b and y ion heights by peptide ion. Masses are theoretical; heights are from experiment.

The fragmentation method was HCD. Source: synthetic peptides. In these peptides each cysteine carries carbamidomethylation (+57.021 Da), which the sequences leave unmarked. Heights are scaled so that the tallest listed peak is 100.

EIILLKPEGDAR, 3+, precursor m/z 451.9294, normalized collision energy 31
175.119 [100] [y1]
644.300 [41] [y6]
443.243 [20] [y8^2+]
243.134 [19] [b2]
246.156 [17] [y2]
386.701 [16] [y7^2+]
556.327 [7] [y10^2+]
322.654 [6] [y6^2+]
772.395 [5] [y7]
499.785 [5] [y9^2+]
547.247 [3] [y5]
885.479 [3] [y8]

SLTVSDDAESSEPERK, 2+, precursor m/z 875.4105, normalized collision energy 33
832.416 [100] [y7]
1349.582 [10] [y12]
201.123 [6] [b2]
302.171 [5] [b3]
529.309 [5] [y4]
745.384 [4] [y6]
1147.523 [3] [y10]
1032.496 [3] [y9]
1262.550 [3] [y11]
961.458 [2] [y8]
147.113 [2] [y1]
1448.650 [2] [y13]
1549.698 [2] [y14]
675.294 [1] [y12^2+]
658.352 [1] [y5]
401.239 [1] [b4]
303.214 [1] [y2]

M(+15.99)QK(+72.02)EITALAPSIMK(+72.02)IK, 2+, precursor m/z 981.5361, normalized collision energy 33
476.217 [100] [b3]
605.260 [82] [b4]
276.101 [39] [b2]
718.344 [23] [b5]
890.429 [12] [b7]
460.313 [10] [y3]
1003.513 [8] [b8]
819.392 [7] [b6]
1074.550 [5] [b9]
147.113 [5] [y1]
260.197 [3] [y2]

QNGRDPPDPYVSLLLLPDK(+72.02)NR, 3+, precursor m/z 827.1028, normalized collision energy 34
701.358 [100] [y5]
927.526 [44] [y7]
814.442 [40] [y6]
880.391 [36] [b8]
489.278 [29] [y3]
1040.610 [25] [y8]
571.258 [24] [b5]
175.119 [20] [y1]
663.807 [14] [b12^2+]
1240.726 [13] [y10]
570.757 [13] [b10^2+]
620.291 [11] [b11^2+]
720.349 [6] [b13^2+]
489.225 [6] [b9^2+]
1153.694 [5] [y9]
456.231 [5] [b4]
1140.507 [5] [b10]
1326.607 [5] [b12]
440.699 [4] [b8^2+]
351.182 [3] [y5^2+]
604.305 [3] [y4]
1239.575 [3] [b11]
243.109 [3] [b2]
977.444 [3] [b9]
776.891 [3] [b14^2+]
1439.691 [3] [b13]
289.162 [2] [y2]